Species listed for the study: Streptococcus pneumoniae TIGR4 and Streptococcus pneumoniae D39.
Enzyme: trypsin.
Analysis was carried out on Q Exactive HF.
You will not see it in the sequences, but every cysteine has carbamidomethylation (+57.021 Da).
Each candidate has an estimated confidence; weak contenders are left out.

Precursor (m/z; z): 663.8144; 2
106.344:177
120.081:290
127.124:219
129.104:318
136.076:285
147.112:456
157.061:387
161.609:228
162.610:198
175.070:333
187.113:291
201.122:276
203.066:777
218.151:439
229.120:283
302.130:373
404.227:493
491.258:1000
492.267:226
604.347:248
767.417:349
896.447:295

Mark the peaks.
mz,ion
147.112,y1
218.151,y2
404.227,y3
491.258,y4
604.347,y5
767.417,y6
896.447,y7
203.066,b2
302.130,b3
129.104,y1-H2O
201.122,y2-NH3
175.070,a2
229.120,internal VE
136.076,imm(Y)

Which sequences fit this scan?
1. SDVEEYISWAK	near certain

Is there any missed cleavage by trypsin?
Missed sites: 0.

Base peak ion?
You are looking at y4 at m/z 491.258, which corresponds to the last 4 residues (SWAK), charge 1+.

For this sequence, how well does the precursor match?
With a calculated m/z of 663.8142, the error comes to +0.2 ppm.